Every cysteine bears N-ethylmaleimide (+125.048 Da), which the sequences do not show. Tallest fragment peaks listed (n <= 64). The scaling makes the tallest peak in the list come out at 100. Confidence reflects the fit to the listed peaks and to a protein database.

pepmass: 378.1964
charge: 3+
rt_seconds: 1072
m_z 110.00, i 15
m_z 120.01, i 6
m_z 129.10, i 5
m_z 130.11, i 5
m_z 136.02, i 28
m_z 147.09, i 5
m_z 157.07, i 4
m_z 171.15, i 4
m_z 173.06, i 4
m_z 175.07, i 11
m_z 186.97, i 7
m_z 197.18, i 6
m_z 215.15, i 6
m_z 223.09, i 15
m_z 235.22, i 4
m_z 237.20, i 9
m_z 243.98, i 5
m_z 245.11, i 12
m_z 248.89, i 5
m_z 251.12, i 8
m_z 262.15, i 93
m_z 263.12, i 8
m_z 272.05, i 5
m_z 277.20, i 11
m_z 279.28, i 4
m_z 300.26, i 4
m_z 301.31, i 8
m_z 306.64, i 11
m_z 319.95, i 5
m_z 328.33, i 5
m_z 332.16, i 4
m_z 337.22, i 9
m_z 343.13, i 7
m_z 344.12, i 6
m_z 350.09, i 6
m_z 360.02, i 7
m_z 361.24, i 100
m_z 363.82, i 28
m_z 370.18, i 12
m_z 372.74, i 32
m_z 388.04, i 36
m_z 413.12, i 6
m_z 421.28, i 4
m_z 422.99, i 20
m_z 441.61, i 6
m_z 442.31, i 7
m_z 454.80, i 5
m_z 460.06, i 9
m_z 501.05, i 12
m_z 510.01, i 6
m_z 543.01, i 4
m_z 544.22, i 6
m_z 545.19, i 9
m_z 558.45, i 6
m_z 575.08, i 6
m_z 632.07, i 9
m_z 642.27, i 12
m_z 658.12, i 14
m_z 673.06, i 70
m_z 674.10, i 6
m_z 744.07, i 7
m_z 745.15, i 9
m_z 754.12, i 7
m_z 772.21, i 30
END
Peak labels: imm. H = 110.00 | imm. Y = 136.02 | y_1 = 175.07 | a_2 = 223.09 | y_2-H2O = 243.98 | y_2 = 262.15 | b_6²⁺ = 337.22 | a_3 = 360.02 | y_3 = 361.24 | b_3 = 388.04 | y_8²⁺ = 441.61 | y_4 = 460.06 | b_4 = 501.05 | y_5 = 575.08 | y_6 = 632.07 | b_6 = 673.06 | b_6 M+1 = 674.10 | y_7 = 745.15 | b_7 = 772.21
Possible peptides:
- SYHIGDVVSR (prob. 0.99)
Modified residues: none
Formula: C49H77N15O16
Calculated monoisotopic mass: 1131.5673 Da
Mass error: +0.1 ppm
Matched intensity: 57%

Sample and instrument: Digested with trypsin. Fragmentation was carried out by HCD, with Orbitrap Fusion Lumos as the instrument. MS2 resolution: low (0.5 m/z tolerance).